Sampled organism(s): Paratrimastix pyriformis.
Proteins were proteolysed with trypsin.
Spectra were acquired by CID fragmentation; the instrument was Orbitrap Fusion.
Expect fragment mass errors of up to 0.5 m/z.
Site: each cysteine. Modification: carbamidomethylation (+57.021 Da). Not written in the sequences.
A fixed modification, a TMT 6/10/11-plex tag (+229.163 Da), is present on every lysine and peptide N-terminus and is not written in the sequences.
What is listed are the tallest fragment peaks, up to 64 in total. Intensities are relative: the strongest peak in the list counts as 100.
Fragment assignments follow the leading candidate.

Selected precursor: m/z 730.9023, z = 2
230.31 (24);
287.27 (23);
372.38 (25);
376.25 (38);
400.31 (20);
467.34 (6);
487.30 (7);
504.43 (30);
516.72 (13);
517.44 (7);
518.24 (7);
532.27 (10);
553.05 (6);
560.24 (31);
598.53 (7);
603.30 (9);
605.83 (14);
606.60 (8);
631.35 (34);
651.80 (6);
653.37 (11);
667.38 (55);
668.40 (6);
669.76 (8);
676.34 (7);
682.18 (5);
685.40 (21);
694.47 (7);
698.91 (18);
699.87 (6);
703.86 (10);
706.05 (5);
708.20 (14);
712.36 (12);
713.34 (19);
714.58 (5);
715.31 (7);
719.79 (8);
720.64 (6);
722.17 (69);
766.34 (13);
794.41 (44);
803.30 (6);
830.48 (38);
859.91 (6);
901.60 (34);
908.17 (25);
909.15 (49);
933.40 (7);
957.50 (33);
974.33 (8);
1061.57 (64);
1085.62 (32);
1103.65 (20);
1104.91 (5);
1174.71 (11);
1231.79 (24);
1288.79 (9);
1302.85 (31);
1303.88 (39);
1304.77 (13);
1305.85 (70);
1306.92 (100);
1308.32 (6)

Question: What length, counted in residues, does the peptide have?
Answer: 8 residues.

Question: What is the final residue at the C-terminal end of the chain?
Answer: K (lysine).

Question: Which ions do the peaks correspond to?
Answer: y1 (376.25), y2 (504.43), y3 (667.38), y4 (830.48), y5 (901.60), y6 (1061.57), y7 (1174.71), b1 (287.27), b2 (400.31), b3 (560.24), b4 (631.35), b5 (794.41), b6 (957.50), b7 (1085.62), y2-NH3 (487.30), a2 (372.38), a3 (532.27), precursor-H2O^2 (722.17), y3 iso1 (668.40)

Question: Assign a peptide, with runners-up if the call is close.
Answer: GICAYYQK - 0.99

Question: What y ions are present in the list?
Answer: y1, y2, y3, y4, y5, y6 and y7.

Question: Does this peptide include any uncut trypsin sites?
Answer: Zero missed sites.

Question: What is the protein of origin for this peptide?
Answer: 40S ribosomal protein S16-1 (PAPYR_5594, A0ABQ8UHB8), residues 89 to 96.

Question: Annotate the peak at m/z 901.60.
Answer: Ion y5 is the peak at m/z 901.60: the last 5 residues (AYYQK), charge 1+.